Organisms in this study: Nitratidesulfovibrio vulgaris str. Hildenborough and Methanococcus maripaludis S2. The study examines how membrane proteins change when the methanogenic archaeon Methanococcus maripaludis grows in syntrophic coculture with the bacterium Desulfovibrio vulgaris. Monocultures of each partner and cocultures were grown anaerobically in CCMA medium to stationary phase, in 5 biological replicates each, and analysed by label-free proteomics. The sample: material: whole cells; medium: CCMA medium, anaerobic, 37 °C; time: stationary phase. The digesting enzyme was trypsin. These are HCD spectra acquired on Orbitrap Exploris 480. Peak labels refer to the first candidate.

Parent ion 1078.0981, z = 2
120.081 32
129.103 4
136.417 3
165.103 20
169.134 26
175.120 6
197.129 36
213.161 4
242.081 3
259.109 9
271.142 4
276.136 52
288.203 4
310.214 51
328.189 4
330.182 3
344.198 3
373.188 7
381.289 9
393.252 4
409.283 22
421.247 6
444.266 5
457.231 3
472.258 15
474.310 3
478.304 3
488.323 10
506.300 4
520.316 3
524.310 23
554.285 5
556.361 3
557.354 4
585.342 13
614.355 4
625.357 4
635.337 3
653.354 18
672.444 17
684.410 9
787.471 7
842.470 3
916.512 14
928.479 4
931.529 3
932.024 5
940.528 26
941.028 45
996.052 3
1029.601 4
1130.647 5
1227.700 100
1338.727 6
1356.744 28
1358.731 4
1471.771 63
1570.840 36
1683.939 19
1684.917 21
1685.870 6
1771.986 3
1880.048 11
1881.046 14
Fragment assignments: 175.120 -> y1, 288.203 -> y2, 488.323 -> y4, 672.444 -> y6, 787.471 -> y7, 916.512 -> y8, 1029.601 -> y9, 1130.647 -> y10, 1227.700 -> y11, 614.355 -> y11^2, 1356.744 -> y12, 1471.771 -> y13, 1570.840 -> y14, 1683.939 -> y15, 842.470 -> y15^2, 1880.048 -> y17, 940.528 -> y17^2, 276.136 -> b2, 373.188 -> b3, 472.258 -> b4, 585.342 -> b5, 684.410 -> b6, 928.479 -> b8, 506.300 -> y9-H2O^2, 1338.727 -> y12-H2O, 931.529 -> y17-H2O^2, 996.052 -> y18-NH3^2, 259.109 -> b2-NH3, 444.266 -> a4, 169.134 -> internal PV-CO, 197.129 -> internal PV, 213.161 -> internal VL, 310.214 -> internal PVL, 328.189 -> internal LVD, 409.283 -> internal PVLV, 457.231 -> internal LVDE, 524.310 -> internal PVLVD, 653.354 -> internal PVLVDE, 120.081 -> immonium F, 932.024 -> y17-H2O^2+i, 941.028 -> y17^2+i, 1881.046 -> y17+i
Ranked matches:
1. FQPVLVDEPTIEDAISILR - 0.99
Modifications: none; Formula: C98H159N23O31; Precursor error: +11.3 ppm; Cleavages seen: 15 of 18; Neutral mass: 2154.182 Da; Order not shown by the fragments: F1-Q2, A14-I15, S16-I17